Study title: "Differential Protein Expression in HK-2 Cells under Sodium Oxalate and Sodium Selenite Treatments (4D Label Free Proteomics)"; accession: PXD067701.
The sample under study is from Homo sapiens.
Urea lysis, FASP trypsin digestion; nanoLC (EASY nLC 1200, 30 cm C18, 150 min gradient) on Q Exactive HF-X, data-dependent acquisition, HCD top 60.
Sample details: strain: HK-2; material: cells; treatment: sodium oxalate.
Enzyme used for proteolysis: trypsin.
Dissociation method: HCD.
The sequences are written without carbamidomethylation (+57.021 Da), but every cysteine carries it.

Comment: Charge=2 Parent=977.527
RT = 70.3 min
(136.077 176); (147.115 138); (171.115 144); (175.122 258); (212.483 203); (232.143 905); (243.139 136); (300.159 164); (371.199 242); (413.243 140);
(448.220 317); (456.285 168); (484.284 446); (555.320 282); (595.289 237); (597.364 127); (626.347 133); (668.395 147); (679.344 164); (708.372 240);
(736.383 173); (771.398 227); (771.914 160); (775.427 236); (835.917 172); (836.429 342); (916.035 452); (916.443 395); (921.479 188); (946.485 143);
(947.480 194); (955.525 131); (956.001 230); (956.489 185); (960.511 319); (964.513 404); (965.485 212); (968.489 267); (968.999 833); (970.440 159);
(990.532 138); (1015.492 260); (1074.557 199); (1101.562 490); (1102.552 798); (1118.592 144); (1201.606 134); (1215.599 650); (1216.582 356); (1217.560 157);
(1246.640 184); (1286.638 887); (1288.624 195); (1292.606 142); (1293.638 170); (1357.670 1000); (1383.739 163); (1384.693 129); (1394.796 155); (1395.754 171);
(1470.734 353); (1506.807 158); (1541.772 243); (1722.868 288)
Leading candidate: LGLEALAANHQQLFTDGR - very high
Intensity explained: 57%
Bonds covered: 15 of 17
Organism: Homo sapiens
Precursor neutral mass: 1953.039 Da
Residues the ladder does not order: L1-G2, T15-D16
Annotated peaks: y1 +R 175.122; y2 +G 232.143; y4 +TD 448.220; y5 +F 595.289; y6 +L 708.372; y7 +Q 836.429; y9 +HQ 1101.562; y10 +N 1215.599; y11 +A 1286.638; y12 +A 1357.670; y12++ 679.344; y13 +L 1470.734; y14 +A 1541.772; y14++ 771.398; y15++ +E 835.917; b2 +LG 171.115; b4 +LE 413.243; b5 +A 484.284; b6 +L 597.364; b7 +A 668.395; b10 +ANH 990.532; b11 +Q 1118.592; b12 +Q 1246.640; b14 +LF 1506.807; b16 +TD 1722.868; y8-H2O 946.485; y8-NH3 947.480; a5 456.285; prec-H2O++ 968.489; prec-NH3++ 968.999; internal GLE 300.159